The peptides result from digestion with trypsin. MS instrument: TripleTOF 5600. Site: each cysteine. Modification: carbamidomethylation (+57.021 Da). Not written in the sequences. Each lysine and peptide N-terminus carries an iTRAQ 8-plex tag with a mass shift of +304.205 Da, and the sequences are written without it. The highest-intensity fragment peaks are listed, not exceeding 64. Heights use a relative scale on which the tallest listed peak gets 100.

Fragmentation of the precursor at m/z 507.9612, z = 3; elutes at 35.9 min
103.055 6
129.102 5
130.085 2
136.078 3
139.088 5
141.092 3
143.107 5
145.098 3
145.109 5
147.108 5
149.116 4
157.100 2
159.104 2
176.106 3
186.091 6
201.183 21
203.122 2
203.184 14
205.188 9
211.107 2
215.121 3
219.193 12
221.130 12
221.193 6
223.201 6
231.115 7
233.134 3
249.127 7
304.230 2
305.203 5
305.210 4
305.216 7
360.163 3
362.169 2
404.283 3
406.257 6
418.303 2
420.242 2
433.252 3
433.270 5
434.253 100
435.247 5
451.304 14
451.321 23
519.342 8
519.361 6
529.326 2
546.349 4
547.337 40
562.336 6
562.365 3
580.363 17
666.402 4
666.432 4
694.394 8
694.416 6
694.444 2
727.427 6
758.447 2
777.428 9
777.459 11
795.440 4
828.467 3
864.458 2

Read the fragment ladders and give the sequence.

The 3+ precursor ion, m/z 507.9612, has neutral mass 1520.862 Da.

The y-ion series, read from the C-terminus, with a start of 19.018 (water plus a proton):
y1 451.321: +432.303 = K(+304.21)
y2 580.363: +129.042 = E
y3 727.427: +147.064 = F
y4 828.467: +101.040 = T
Delta mass, final y ion to intact peptide (MH+): 693.40 = unidentified residues

b series read N-terminus first; origin at a proton (1.007):
b1 434.253: +433.246 = E with the terminal +304.21
b2 547.337: +113.084 = L/I
b3 694.416: +147.079 = F

Peptide match EIFTFEK; calc. mass 1520.870 Da. Caveat: nothing in these steps tells L from I.

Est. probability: 99%
Labelled peaks:
305.21	cleaved tag
406.26	a1
434.25	b1
451.32	y1
519.34	a2
529.33	b2-H2O
547.34	b2
580.36	y2
666.40	a3
694.42	b3
727.43	y3
777.46	b4-H2O
795.44	b4
828.47	y4